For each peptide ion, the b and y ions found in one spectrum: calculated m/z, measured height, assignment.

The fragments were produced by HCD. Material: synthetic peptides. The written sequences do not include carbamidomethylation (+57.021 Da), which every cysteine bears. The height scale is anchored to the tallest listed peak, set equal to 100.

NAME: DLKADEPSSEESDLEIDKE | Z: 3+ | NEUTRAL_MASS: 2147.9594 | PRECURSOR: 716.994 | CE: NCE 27
mz;INTENSITY;ion
148.060;71;y1
229.118;13;b2
276.155;34;y2
336.664;4;b6++
357.213;19;b3
385.190;9;b7++
391.182;56;y3
428.250;6;b4
428.706;14;b8++
504.266;49;y4
536.743;6;b10++
543.277;21;b5
601.265;11;b11++
633.309;56;y5
647.288;4;y11++
672.320;100;b6
702.294;14;b13++
739.331;26;y13++
746.393;24;y6
758.836;7;b14++
823.357;6;b15++
856.405;23;b8
861.420;31;y7
943.437;17;b9
948.452;57;y8
960.931;7;y17++
1072.479;19;b10
1077.495;33;y9
1201.522;7;b11
1206.537;13;y10
1293.569;10;y11
1403.581;11;b13
1645.708;6;b15

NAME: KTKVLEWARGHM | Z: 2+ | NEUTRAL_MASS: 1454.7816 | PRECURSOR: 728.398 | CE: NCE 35
mz;INTENSITY;ion
150.058;4;y1
230.150;36;b2
287.117;17;y2
344.139;9;y3
358.245;11;b3
457.313;9;b4
500.240;13;y4
570.397;4;b5
571.277;19;y5
613.827;15;y10++
653.873;6;b11++
664.351;11;y11++
757.356;47;y6
886.399;47;y7
999.483;100;y8
1098.551;57;y9
1226.646;19;y10
1327.694;15;y11

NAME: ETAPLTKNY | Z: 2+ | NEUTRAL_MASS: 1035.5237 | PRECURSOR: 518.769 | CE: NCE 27
mz;INTENSITY;ion
182.081;11;y1
231.098;11;b2
296.124;5;y2
302.135;5;b3
368.205;100;y6++
403.724;16;y7++
424.219;10;y3
525.267;15;y4
638.351;7;y5
735.404;38;y6
806.441;9;y7
855.457;1;b8

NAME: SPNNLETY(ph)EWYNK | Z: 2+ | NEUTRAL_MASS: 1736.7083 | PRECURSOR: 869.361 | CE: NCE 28
mz;INTENSITY;ion
147.113;20;y1
261.156;42;y2
413.178;21;b4
424.219;47;y3
526.262;42;b5
610.298;21;y4
756.352;100;b7
825.845;44;y12++
982.371;18;y6
1083.418;94;y7
1212.461;43;y8
1325.545;53;y9
1439.588;50;y10

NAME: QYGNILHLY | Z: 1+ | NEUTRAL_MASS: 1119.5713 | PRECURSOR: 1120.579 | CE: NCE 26
mz;INTENSITY;ion
295.165;2;y2
432.224;93;y3
463.194;4;b4
545.308;33;y4
576.278;12;b5
658.392;7;y5
689.362;17;b6
772.435;4;y6
826.421;83;b7
829.457;19;y7
939.505;100;b8
992.520;5;y8

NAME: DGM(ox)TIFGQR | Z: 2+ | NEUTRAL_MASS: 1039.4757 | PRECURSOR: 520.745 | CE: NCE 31
mz;INTENSITY;ion
173.056;100;b2
175.119;70;y1
303.178;21;y2
320.091;18;b3
360.199;31;y3
361.203;1;y6++
421.139;7;b4
434.721;1;y7++
463.232;28;y8++
507.267;100;y4
534.223;3;b5
620.352;38;y5
681.291;17;b6
721.399;51;y6
738.313;19;b7
868.435;83;y7
925.456;6;y8

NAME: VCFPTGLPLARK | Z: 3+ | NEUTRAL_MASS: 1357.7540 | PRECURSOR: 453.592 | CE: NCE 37
mz;INTENSITY;ion
147.113;2;y1
260.106;17;b2
292.698;26;y5++
303.214;2;y2
374.251;17;y3
407.175;5;b3
428.274;2;y8++
476.801;8;y9++
487.335;29;y4
550.335;2;y10++
584.388;100;y5
662.297;5;b6
697.472;3;y6
754.493;19;y7
855.541;22;y8
952.594;20;y9

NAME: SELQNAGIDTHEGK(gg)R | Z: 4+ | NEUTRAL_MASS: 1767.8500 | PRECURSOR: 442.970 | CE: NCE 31
mz;INTENSITY;ion
175.119;7;y1
217.082;33;b2
330.166;13;b3
357.184;2;y8+++
370.694;31;y5++
417.257;2;y2
421.217;35;y6++
458.225;12;b4
474.278;25;y3
478.731;71;y7++
535.273;25;y8++
563.784;100;y9++
599.302;11;y10++
603.321;36;y4
648.297;4;b12++
656.324;5;y11++
700.326;2;b7
740.380;18;y5
841.427;9;y6
956.454;14;y7

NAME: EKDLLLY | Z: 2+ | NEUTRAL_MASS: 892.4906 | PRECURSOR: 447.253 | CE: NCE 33
mz;INTENSITY;ion
182.081;100;y1
258.145;9;b2
295.165;15;y2
373.172;9;b3
486.256;12;b4
599.340;18;b5
712.424;4;b6

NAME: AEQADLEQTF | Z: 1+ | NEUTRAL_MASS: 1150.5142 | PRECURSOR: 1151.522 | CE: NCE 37
mz;INTENSITY;ion
166.086;27;y1
201.087;78;b2
267.134;14;y2
329.146;100;b3
400.183;31;b4
515.210;32;b5
628.294;11;b6

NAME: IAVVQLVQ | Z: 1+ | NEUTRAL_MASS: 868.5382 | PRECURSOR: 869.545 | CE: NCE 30
mz;INTENSITY;ion
147.076;24;y1
185.128;37;b2
246.145;22;y2
284.197;81;b3
383.265;33;b4
487.287;10;y4
511.324;100;b5
624.408;72;b6
723.476;9;b7

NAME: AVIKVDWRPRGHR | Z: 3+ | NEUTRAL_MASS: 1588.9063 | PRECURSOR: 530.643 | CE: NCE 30
mz;INTENSITY;ion
171.113;14;b2
175.119;29;y1
284.197;3;b3
482.770;100;y7++
525.300;43;y4
540.284;9;y8++
589.818;17;y9++
626.387;31;b6
653.866;26;y10++
708.405;17;b12++
710.408;26;y11++

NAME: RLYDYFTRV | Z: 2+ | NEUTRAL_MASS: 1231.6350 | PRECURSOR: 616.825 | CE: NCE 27
mz;INTENSITY;ion
118.086;2;y1
270.192;1;b2
433.256;2;b3
480.235;1;b7++
522.303;2;y4
548.283;100;b4
558.285;28;b8++
685.367;94;y5
711.346;9;b5
800.394;3;y6
858.414;12;b6
959.462;8;b7
963.457;6;y7
1076.541;11;y8

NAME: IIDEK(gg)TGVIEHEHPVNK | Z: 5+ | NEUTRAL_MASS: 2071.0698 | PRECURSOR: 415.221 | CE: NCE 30
mz;INTENSITY;ion
131.081;11;y2++
147.113;54;y1
227.175;25;b2
229.142;64;y4++
261.156;97;y2
342.202;9;b3
360.224;28;y3
362.193;6;y6++
368.193;18;y9+++
401.216;15;y10+++
407.719;5;b6++
420.223;10;y11+++
430.722;66;y7++
453.905;8;y12+++
457.277;97;y4
471.245;4;b4
485.764;5;b8++
495.244;56;y8++
534.618;8;y13+++
551.786;100;y9++
571.625;7;b14+++
594.336;29;y5
601.320;26;y10++
629.831;73;y11++
680.354;62;y12++
723.378;30;y6
814.430;6;b6
860.437;21;y7
989.480;18;y8